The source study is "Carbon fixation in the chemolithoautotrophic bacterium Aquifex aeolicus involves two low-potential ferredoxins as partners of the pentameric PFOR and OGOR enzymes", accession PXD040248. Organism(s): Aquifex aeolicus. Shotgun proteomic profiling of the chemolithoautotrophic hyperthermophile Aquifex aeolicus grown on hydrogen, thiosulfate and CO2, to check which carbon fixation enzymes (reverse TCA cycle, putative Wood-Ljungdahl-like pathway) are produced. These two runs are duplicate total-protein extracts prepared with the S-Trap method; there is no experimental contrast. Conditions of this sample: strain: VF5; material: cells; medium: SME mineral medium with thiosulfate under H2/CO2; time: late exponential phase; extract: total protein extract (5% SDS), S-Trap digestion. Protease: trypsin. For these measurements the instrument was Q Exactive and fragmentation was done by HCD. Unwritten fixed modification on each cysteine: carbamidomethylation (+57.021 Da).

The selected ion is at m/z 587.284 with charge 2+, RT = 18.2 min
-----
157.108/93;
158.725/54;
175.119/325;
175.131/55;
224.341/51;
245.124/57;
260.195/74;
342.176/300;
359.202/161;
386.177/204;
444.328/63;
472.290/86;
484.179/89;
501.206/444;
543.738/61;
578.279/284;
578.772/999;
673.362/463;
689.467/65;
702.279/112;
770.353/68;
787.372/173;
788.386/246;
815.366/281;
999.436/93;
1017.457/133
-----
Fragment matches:
m/z 175.119: y1+ +R
m/z 359.202: y3+ +PS
m/z 472.290: y4+ +I
m/z 673.362: y6+ +NS
m/z 788.386: y7+ +D
m/z 1017.457: y9+ +ND
m/z 386.177: b3+ +RND
m/z 501.206: b4+ +D
m/z 702.279: b6+ +NS
m/z 815.366: b7+ +I
m/z 999.436: b9+ +PS
m/z 157.108: y1-H2O+
m/z 245.124: y2-NH3+
m/z 342.176: y3-NH3+
m/z 484.179: b4-NH3+
m/z 787.372: a7+
m/z 578.279: prec-H2O++
m/z 578.772: prec-NH3++
Peptide call: RNDDNSIPSR 0.99
Molecular formula: C45H76N18O19 | Bonds covered: 6 of 9 | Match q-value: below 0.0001 | Measured neutral mass: 1172.553 Da